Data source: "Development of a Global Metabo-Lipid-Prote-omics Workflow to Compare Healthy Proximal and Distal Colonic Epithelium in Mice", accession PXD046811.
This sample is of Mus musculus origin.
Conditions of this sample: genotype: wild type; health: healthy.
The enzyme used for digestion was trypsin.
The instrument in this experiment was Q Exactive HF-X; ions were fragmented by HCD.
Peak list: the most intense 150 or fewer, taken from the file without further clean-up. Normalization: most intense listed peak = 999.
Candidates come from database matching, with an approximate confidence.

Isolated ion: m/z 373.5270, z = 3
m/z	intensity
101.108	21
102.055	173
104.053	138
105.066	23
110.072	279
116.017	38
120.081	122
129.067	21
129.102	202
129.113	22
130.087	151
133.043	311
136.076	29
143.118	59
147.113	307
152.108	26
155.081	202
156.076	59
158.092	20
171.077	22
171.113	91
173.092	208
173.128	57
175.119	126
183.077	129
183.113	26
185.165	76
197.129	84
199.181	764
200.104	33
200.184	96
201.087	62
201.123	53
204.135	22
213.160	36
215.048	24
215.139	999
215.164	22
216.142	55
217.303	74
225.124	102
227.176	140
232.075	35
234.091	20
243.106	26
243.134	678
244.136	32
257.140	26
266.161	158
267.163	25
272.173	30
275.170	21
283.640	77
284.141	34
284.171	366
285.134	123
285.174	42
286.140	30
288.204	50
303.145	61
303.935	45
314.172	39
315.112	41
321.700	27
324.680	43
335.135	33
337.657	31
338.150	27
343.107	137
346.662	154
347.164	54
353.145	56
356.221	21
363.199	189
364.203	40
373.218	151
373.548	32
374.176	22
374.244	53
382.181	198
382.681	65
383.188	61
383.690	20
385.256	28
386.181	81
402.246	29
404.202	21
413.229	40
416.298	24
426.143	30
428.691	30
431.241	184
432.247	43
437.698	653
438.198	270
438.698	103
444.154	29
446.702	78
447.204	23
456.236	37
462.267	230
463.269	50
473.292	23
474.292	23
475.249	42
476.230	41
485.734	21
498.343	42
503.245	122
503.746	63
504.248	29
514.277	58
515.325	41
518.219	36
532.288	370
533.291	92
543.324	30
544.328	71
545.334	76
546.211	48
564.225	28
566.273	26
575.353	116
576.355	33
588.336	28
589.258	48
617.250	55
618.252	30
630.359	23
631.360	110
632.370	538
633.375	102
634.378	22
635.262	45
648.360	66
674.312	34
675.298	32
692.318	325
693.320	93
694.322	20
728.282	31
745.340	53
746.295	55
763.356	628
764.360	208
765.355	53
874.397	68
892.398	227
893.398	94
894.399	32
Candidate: LLEAC(cam)TFHK
Match probability: 99%
PTMs: carbamidomethylation on C5; Chemical formula: C50H79N13O14S; Monoisotopic mass: 1117.5590 Da; Explained intensity: 67%; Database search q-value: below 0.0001; Observed mass: 1117.559 Da
Assigned peaks:
215.139 → internal LE-CO
199.181 → a2
243.134 → internal LE
437.698 → y7-H2O++
763.356 → y6
532.288 → y4
284.171 → y2
692.318 → y5
133.043 → imm C(cam)
147.113 → y1
110.072 → imm H
438.198 → y7-H2O++ M+1
892.398 → y7
173.092 → internal EA-CO
764.360 → y6 M+1
129.102 → y1-H2O
382.181 → y6++
431.241 → y3
102.055 → imm E
266.161 → y2-H2O
346.662 → y5++
130.087 → y1-NH3
227.176 → b2
183.077 → internal EA-H2O
285.134 → internal FH
120.081 → imm F
503.245 → y8++
438.698 → y7-H2O++ M+2
225.124 → internal LE-H2O
200.184 → a2 M+1
893.398 → y7 M+1
693.320 → y5 M+1
533.291 → y4 M+1
386.181 → internal TFH
446.702 → y7++
382.681 → y6++ M+1
503.746 → y8++ M+1
201.087 → internal EA
514.277 → y4-H2O
216.142 → internal LE-CO M+1
347.164 → y5++ M+1
745.340 → y6-H2O
546.211 → internal C(cam)TFH
432.247 → y3 M+1
285.174 → y2 M+1
413.229 → y3-H2O
314.172 → internal LEA
232.075 → internal AC(cam)
674.312 → y5-H2O
675.298 → y5-NH3
244.136 → internal LE M+1
894.399 → y7 M+2
337.657 → y5-H2O++
286.140 → internal FH M+1
504.248 → y8++ M+2
338.150 → y5-NH3++
257.140 → internal FH-CO
267.163 → y2-H2O M+1
447.204 → y7++ M+1
356.221 → b3
101.108 → imm K
694.322 → y5 M+2